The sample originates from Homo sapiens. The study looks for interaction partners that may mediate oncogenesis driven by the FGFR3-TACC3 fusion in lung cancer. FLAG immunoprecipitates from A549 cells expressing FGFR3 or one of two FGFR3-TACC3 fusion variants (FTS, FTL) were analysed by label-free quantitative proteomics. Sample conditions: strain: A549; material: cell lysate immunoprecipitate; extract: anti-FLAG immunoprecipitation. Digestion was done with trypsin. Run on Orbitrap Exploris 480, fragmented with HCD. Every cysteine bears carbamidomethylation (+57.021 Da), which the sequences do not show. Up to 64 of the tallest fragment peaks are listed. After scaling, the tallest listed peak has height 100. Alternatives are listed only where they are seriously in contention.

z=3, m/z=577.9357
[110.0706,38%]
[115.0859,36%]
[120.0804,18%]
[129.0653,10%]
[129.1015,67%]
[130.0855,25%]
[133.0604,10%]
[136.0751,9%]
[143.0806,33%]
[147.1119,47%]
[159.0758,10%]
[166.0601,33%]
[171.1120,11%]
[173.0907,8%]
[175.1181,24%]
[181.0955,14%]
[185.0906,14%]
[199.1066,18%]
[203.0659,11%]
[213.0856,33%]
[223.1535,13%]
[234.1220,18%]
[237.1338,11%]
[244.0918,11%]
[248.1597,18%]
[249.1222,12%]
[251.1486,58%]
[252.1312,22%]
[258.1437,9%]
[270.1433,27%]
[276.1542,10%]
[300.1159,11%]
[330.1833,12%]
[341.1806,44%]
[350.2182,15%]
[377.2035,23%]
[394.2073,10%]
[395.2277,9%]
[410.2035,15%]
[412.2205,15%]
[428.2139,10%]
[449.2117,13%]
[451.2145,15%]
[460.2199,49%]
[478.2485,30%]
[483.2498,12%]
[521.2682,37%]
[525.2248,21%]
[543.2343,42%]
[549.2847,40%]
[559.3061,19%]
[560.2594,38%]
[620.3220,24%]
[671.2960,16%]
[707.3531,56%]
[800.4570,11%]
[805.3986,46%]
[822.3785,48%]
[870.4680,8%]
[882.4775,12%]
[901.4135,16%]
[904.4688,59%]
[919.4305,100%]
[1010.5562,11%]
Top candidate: AAPTAASDQPDSAATTEK (99%)
Modified residues: none
Calculated mass: 1730.7959 Da
Matched intensity: 61%
Backbone bonds with an ion: 13 of 17
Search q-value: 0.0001
Protein's organism: Homo sapiens
Order not fixed by the main ion series: P3-T4, S7-Q9
Interpreted peaks: a2 115.0859, y1-18 129.1015, y1-17 130.0855, b2 143.0806, y1 147.1119, int AS 159.0758, int PT-28 171.1120, int TA 173.0907, int PT-18 181.0955, int PD-28 185.0906, int PT 199.1066, int SD 203.0659, int PD 213.0856, int DQ 244.0918, int APT-18 252.1312, y2-18 258.1437, int APT 270.1433, y2 276.1542, int PDS 300.1159, b4 341.1806, y3 377.2035, b5-18 394.2073, b5 412.2205, int PTAAS 428.2139, y9-18(2+) 451.2145, y9(2+) 460.2199, y4 478.2485, b6 483.2498, int PTAASD 543.2343, y5 549.2847, y6 620.3220, y7 707.3531, y8 822.3785, y9-18 901.4135, y9 919.4305